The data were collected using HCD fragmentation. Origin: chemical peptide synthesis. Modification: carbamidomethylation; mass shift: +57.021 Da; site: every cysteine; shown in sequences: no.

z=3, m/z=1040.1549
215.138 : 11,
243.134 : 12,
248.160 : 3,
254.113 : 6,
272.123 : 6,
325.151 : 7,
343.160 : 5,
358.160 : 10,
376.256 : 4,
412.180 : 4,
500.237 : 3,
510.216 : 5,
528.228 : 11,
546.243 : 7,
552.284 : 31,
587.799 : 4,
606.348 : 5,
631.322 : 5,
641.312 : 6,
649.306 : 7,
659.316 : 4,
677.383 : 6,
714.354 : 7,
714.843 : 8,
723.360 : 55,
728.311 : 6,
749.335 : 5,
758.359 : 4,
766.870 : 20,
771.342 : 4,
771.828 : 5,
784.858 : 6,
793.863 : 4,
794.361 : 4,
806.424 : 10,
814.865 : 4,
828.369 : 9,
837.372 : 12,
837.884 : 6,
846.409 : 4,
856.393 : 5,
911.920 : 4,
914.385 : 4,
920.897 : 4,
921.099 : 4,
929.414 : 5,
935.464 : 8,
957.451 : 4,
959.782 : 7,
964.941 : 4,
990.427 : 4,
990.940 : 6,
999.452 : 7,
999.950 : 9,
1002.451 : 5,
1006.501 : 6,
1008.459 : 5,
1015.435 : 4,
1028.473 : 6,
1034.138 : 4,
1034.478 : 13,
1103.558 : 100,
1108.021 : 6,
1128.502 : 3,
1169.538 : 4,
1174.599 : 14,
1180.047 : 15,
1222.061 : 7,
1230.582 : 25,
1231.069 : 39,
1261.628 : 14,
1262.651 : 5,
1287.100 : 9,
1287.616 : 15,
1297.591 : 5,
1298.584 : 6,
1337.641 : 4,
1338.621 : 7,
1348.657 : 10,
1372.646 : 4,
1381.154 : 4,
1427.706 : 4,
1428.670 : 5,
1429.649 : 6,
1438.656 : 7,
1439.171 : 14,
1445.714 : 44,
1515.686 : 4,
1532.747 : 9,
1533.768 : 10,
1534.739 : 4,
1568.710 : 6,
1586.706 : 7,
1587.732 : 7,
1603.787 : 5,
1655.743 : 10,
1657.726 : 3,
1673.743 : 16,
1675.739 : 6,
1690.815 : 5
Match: LEDSTITGSHQQMSASPSSAPAEEATEKTK
How sure: 99%
Alternatives: none
Elemental formula: C127H208N36O53S | Calculated monoisotopic mass: 3117.4408 Da | Error: +0.7 ppm | Bond coverage: 24 of 29 | Residues whose order the peaks leave open: L1-E2, G8-S9, H10-Q11, T26-E27, T29-K30
Ion assignments:
- 1103.558: y10
- 723.360: y14^2
- 1445.714: y14
- 552.284: y10^2
- 1230.582: y24^2
- 766.870: y15^2
- 1673.743: b16
- 1180.047: y23^2
- 1261.628: y12
- 1174.599: y11
- 1034.478: prec-NH3^3
- 243.134: b2
- 837.372: b16^2
- 215.138: a2
- 528.228: b5-H2O
- 358.160: b3
- 806.424: y7
- 1348.657: y13
- 1655.743: b16-H2O
- 999.950: b20-NH3^2
- 828.369: b16-H2O^2
- 1287.100: y25^2
- 1532.747: y15
- 935.464: y8
- 714.843: y14-NH3^2
- 1586.706: b15
- 1222.061: y24-NH3^2
- 1438.656: y28^2
- 999.452: b20-H2O^2
- 546.243: b5
- 649.306: b12^2
- 714.354: y14-H2O^2
- 1108.021: y21^2
- 677.383: y6
- 641.312: b6-H2O
- 1006.501: y9
- 1298.584: b26-H2O^2
- 254.113: SPS-H2O internal
- 784.858: b15-H2O^2
- 272.123: SPS internal
- 1568.710: b15-H2O
- 1429.649: y28-H2O^2
- 1008.459: b20^2
- 606.348: y5
- 1603.787: y16
- 631.322: y12^2
- 749.335: b14-H2O^2
- 1297.591: b12
- 343.160: SASP internal
- 1428.670: b13
- 929.414: b18^2
- 1690.815: y17
- 794.361: b15^2 M+1
- 1427.706: y14-H2O
- 1372.646: y27-NH3^2
- 659.316: b6
- 758.359: y15-NH3^2
- 1515.686: b14
- 587.799: y11^2
- 1034.138: prec-H2O^3
- 376.256: y3
- 1169.538: b11
- 920.897: b18-NH3^2
- 793.863: b15^2
- 1381.154: y27^2
- 1337.641: y26^2
- 921.099: y27^3
- 248.160: y2